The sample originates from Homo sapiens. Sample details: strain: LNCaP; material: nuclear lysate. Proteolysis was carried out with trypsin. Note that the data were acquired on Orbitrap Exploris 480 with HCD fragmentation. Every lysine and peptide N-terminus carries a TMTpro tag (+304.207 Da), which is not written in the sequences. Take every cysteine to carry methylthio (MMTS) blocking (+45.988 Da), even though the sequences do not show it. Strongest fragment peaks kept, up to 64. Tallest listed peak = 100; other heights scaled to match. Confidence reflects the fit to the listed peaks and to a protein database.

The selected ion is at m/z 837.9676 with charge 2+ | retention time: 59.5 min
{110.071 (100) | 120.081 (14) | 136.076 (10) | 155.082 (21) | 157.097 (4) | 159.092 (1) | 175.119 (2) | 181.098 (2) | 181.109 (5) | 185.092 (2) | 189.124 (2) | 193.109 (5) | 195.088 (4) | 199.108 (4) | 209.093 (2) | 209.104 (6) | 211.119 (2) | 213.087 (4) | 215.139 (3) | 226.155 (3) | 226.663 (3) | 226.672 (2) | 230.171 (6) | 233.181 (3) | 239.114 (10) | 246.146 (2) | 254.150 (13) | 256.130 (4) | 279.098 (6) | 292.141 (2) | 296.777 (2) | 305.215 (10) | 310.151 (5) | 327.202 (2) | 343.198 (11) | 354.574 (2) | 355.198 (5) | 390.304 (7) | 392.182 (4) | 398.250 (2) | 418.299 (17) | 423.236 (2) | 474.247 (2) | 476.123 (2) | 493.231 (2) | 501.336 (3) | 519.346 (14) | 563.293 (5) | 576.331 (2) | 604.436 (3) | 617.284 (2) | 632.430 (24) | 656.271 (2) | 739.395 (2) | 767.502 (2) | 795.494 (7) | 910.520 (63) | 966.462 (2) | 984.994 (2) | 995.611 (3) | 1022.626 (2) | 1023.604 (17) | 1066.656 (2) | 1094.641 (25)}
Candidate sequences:
1) LTLYDIAHTPGVA (confidence 0.99)
Mods: only the fixed ones | Mass error: -6.4 ppm | Intensity explained: 85% | Cleavages seen: 10 of 12 | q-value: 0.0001 | Protein match: Malate dehydrogenase, mitochondrial (MDH2, P40926) | Position in protein: 53-65 | Organism: Homo sapiens
Marked peaks: 110.071 [immonium H], 136.076 [immonium Y], 155.082 [PG internal], 157.097 [GV internal], 181.098 [TP-H2O internal], 181.109 [AH-CO internal], 189.124 [y2], 199.108 [TP internal], 209.104 [AH internal], 211.119 [HT-CO internal], 215.139 [TL internal], 239.114 [HT internal], 246.146 [y3], 254.150 [PGV internal], 256.130 [TPG internal], 279.098 [YD internal], 292.141 [AHT-H2O internal], 305.215 [intact tag], 310.151 [AHT internal], 343.198 [y4], 355.198 [TPGV internal], 390.304 [a1], 392.182 [LYD internal], 418.299 [b1], 423.236 [IAHT internal], 493.231 [TLYD internal], 501.336 [b2-H2O], 519.346 [b2], 563.293 [y6-H2O], 604.436 [a3], 632.430 [b3], 767.502 [a4], 795.494 [b4], 910.520 [b5], 995.611 [a6], 1023.604 [b6], 1094.641 [b7]